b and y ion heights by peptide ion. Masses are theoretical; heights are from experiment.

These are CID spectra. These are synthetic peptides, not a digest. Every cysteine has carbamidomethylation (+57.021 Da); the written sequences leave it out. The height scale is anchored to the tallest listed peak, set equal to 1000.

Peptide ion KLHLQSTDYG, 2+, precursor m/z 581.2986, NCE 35
- (239.10 267) "y2"
- (242.19 77) "b2"
- (310.70 2) "b5 2+"
- (354.13 67) "y3"
- (354.21 67) "b6 2+"
- (379.25 203) "b3"
- (404.74 43) "b7 2+"
- (455.18 40) "y4"
- (462.25 546) "b8 2+"
- (492.33 285) "b4"
- (517.25 35) "y9 2+"
- (542.21 150) "y5"
- (543.78 1000) "b9 2+"
- (620.39 353) "b5"
- (670.27 156) "y6"
- (707.42 89) "b6"
- (783.35 170) "y7"
- (808.47 147) "b7"
- (920.41 122) "y8"
- (923.49 691) "b8"
- (1033.49 19) "y9"
- (1086.56 3) "b9"

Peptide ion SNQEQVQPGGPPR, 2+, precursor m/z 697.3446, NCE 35
- (202.08 1) "b2"
- (272.17 4) "y2"
- (330.14 12) "b3"
- (369.22 77) "y3"
- (404.23 1) "y8 2+"
- (426.25 37) "y4"
- (459.18 36) "b4"
- (468.26 13) "y9 2+"
- (483.27 29) "y5"
- (532.78 1) "y10 2+"
- (580.32 1000) "y6"
- (587.24 73) "b5"
- (596.81 42) "y11 2+"
- (653.83 7) "y12 2+"
- (686.31 135) "b6"
- (708.38 271) "y7"
- (807.45 108) "y8"
- (814.37 376) "b7"
- (911.42 12) "b8"
- (935.51 71) "y9"
- (968.44 24) "b9"
- (1025.46 69) "b10"
- (1064.55 53) "y10"
- (1122.52 5) "b11"
- (1192.61 3) "y11"
- (1219.57 4) "b12"

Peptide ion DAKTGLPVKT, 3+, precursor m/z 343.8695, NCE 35
- (120.07 4) "y1"
- (124.58 1) "y2 2+"
- (208.61 1) "b4 2+"
- (237.12 3) "b5 2+"
- (248.16 20) "y2"
- (279.19 8) "y5 2+"
- (293.66 622) "b6 2+"
- (315.17 8) "b3"
- (342.19 1) "b7 2+"
- (347.23 38) "y3"
- (358.22 5) "y7 2+"
- (391.72 3) "b8 2+"
- (416.21 6) "b4"
- (444.28 1000) "y4"
- (473.24 144) "b5"
- (557.37 1) "y5"
- (586.32 524) "b6"
- (614.39 1) "y6"
- (683.37 1) "b7"
- (715.43 1) "y7"
- (782.44 1) "b8"

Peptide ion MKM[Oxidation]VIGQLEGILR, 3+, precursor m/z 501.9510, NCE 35
- (175.12 150) "y1"
- (201.15 129) "y3 2+"
- (204.09 8) "b3 2+"
- (253.63 24) "b4 2+"
- (260.14 78) "b2"
- (288.20 198) "y2"
- (294.18 40) "y5 2+"
- (310.17 67) "b5 2+"
- (350.72 149) "y6 2+"
- (401.29 124) "y3"
- (402.71 154) "b7 2+"
- (407.18 35) "b3"
- (414.75 83) "y7 2+"
- (443.26 267) "y8 2+"
- (458.31 1000) "y4"
- (459.25 454) "b8 2+"
- (506.25 23) "b4"
- (523.77 314) "b9 2+"
- (549.34 39) "y10 2+"
- (552.28 154) "b10 2+"
- (587.35 807) "y5"
- (608.83 114) "b11 2+"
- (619.33 382) "b5"
- (622.86 241) "y11 2+"
- (665.37 108) "b12 2+"
- (676.35 68) "b6"
- (686.90 193) "y12 2+"
- (700.44 344) "y6"
- (804.41 195) "b7"
- (828.49 22) "y7"
- (885.52 64) "y8"
- (917.49 60) "b8"

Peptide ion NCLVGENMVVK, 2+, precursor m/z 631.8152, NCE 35
- (246.18 62) "y2"
- (275.08 293) "b2"
- (345.25 47) "y3"
- (360.19 34) "y6 2+"
- (388.16 499) "b3"
- (438.24 10) "y8 2+"
- (476.29 17) "y4"
- (487.23 433) "b4"
- (544.25 47) "b5"
- (574.79 57) "y10 2+"
- (590.33 89) "y5"
- (673.30 29) "b6"
- (719.38 65) "y6"
- (776.40 1000) "y7"
- (787.34 12) "b7"
- (875.47 526) "y8"
- (918.38 25) "b8"
- (988.55 392) "y9"
- (1017.45 99) "b9"
- (1116.52 130) "b10"
- (1148.58 10) "y10"

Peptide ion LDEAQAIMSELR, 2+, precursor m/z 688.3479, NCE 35
- (229.12 66) "b2"
- (288.20 115) "y2"
- (358.16 76) "b3"
- (410.22 10) "y7 2+"
- (417.25 149) "y3"
- (429.20 135) "b4"
- (474.25 20) "y8 2+"
- (504.28 572) "y4"
- (509.77 4) "y9 2+"
- (557.26 182) "b5"
- (574.29 92) "y10 2+"
- (628.29 291) "b6"
- (631.81 31) "y11 2+"
- (635.32 1000) "y5"
- (741.38 379) "b7"
- (748.40 610) "y6"
- (819.44 670) "y7"
- (872.42 266) "b8"
- (947.50 373) "y8"
- (959.45 67) "b9"
- (1018.53 167) "y9"
- (1088.49 47) "b10"
- (1147.58 57) "y10"
- (1201.58 55) "b11"
- (1262.60 13) "y11"

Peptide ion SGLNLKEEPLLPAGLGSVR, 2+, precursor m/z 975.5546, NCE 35
- (274.19 1) "y2"
- (361.22 4) "y3"
- (372.19 24) "b4"
- (418.24 27) "y4"
- (435.26 3) "y9 2+"
- (485.27 92) "b5"
- (531.32 14) "y5"
- (540.33 8) "y11 2+"
- (541.30 3) "b10 2+"
- (588.35 28) "y6"
- (613.37 38) "b6"
- (646.37 2) "b12 2+"
- (659.38 21) "y7"
- (669.37 4) "y13 2+"
- (710.40 49) "b14 2+"
- (733.42 88) "y14 2+"
- (742.41 131) "b7"
- (756.44 800) "y8"
- (766.94 6) "b15 2+"
- (789.96 59) "y15 2+"
- (846.99 62) "y16 2+"
- (869.52 129) "y9"
- (871.45 328) "b8"
- (888.50 9) "b18 2+"
- (903.53 31) "y17 2+"
- (932.04 44) "y18 2+"
- (968.50 6) "b9"
- (982.60 23) "y10"
- (1079.66 1000) "y11"
- (1081.59 82) "b10"
- (1194.67 395) "b11"
- (1208.70 418) "y12"
- (1291.73 15) "b12"
- (1337.74 569) "y13"
- (1362.76 26) "b13"
- (1419.78 13) "b14"
- (1465.84 188) "y14"
- (1532.87 39) "b15"
- (1578.92 25) "y15"
- (1589.89 8) "b16"
- (1676.92 7) "b17"
- (1775.99 34) "b18"
- (1806.05 1) "y17"